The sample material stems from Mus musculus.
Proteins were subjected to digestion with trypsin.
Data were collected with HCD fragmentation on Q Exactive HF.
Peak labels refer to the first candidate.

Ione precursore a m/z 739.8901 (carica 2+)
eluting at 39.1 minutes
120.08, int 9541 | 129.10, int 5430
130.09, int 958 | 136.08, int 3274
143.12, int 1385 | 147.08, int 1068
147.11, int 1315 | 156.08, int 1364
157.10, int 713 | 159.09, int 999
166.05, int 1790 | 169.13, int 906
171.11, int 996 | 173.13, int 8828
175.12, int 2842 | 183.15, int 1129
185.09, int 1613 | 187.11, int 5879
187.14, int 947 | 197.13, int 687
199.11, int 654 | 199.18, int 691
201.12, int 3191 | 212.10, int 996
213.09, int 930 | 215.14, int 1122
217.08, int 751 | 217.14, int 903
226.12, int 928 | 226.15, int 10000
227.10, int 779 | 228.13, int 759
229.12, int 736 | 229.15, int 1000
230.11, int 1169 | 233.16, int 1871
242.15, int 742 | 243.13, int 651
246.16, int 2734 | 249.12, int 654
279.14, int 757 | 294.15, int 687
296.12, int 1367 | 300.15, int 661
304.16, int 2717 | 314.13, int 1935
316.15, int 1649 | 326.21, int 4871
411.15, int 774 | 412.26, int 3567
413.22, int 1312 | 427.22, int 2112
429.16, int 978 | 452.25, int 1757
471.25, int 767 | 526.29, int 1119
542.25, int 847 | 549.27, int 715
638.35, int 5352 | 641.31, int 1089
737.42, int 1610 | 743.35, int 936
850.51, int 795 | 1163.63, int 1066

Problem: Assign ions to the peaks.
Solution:
- a2, 173.13
- y2, 187.11
- b2, 201.12
- internal-PSE-H2O, 296.12
- internal-PSE, 314.13
- b3, 316.15
- y4, 412.26
- internal-PSEI, 427.22
- internal-DPSE, 429.16
- internal-PEPK, 452.25
- y6, 638.35
- y7, 737.42
- y8, 850.51
- y11, 1163.63

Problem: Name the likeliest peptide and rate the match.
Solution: SIDPSEIVPEPKPA
Confidence in the match: secure, 99%